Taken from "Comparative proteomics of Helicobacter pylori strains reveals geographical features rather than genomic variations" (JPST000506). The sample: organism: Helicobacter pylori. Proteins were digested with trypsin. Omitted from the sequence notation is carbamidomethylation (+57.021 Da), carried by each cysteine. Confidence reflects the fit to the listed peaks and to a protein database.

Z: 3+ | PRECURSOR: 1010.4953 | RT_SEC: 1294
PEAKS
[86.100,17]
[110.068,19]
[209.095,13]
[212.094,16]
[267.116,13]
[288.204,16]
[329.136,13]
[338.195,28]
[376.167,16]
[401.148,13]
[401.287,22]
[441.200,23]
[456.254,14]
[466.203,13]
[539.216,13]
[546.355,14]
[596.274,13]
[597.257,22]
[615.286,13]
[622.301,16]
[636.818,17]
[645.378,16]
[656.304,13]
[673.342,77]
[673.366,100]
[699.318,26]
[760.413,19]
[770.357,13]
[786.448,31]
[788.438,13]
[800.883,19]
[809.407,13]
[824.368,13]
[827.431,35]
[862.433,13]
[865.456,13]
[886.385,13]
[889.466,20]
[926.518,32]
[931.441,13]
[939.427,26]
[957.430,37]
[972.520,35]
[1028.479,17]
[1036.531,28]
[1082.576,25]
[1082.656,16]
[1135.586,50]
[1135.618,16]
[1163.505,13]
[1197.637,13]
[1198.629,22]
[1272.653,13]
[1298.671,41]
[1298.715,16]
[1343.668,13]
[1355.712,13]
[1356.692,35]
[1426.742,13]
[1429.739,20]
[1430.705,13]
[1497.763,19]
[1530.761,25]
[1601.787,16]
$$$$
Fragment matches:
mz,ion
288.204,y2
401.287,y3
827.431,y7
926.518,y8
1082.576,y10
1197.637,y11
1298.671,y12
645.378,b6
760.413,b7
1135.586,b10
1272.653,b11
636.818,b11++
1343.668,b12
800.883,b15++
939.427,y18-NH3++
Rank 1: (-17.03)-QILVHADEFVHAGEAMTDGVVSSHDILR
Estimated confidence: 0.90
Mods: cyclisation to pyroglutamate on the N-terminus
Theoretical neutral mass: 3028.4713 Da
Precursor mass error: -2.4 ppm
Matched intensity: 26%
Bonds covered: 13 of 27
Protein match: Bifunctional DNA-directed RNA polymerase subunit beta-beta' (rpoBC, Q9ZK23)
Organism: Helicobacter pylori
Observed mass: 3028.464 Da
Order not fixed by the main ion series: Q1-A6, E8-V10, G13-A15, G19-V20, S22-D25, L27-R28